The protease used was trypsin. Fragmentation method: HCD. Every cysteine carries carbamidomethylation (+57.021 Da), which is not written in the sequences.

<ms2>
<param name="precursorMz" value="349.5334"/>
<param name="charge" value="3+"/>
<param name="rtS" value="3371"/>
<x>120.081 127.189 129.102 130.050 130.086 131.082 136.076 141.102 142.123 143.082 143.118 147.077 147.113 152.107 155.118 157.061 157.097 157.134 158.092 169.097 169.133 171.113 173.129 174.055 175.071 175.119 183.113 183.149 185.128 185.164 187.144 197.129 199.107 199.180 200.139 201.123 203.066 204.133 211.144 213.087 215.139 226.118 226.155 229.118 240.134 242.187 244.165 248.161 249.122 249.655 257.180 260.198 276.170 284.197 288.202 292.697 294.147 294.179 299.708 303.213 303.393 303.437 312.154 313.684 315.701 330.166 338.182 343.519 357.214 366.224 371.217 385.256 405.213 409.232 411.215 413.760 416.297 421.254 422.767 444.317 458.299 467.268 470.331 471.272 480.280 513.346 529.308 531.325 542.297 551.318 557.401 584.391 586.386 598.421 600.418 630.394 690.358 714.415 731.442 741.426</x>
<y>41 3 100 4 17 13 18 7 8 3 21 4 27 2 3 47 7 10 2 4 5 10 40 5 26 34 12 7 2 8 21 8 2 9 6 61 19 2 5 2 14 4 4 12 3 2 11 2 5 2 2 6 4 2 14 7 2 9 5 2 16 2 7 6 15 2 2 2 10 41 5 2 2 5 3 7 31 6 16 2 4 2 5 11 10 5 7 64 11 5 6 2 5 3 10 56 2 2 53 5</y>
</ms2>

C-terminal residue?
Arginine (R)

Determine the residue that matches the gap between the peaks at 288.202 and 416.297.
The separation is 128.095, consistent with lysine (K) at residue mass 128.095.

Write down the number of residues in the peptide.
Peptide length = 9 residues.

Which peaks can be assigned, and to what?
y1 +R = 175.119 | y2 +L = 288.202 | y3 +K = 416.297 | y4 +D = 531.325 | y5 +V = 630.394 | y5^2 = 315.701 | y6 +T = 731.442 | y6^2 = 366.224 | y7^2 +L = 422.767 | y8^2 +D = 480.280 | b2 +SD = 203.066 | y1-NH3 = 158.092 | y3-NH3^2 = 200.139 | y6-NH3 = 714.415 | y7-H2O^2 = 413.760 | y8-H2O^2 = 471.272 | a2 = 175.071 | internal DLT-H2O = 312.154 | internal DLT = 330.166 | internal DKL = 357.214

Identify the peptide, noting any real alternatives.
SDLTVDKLR, probability 99%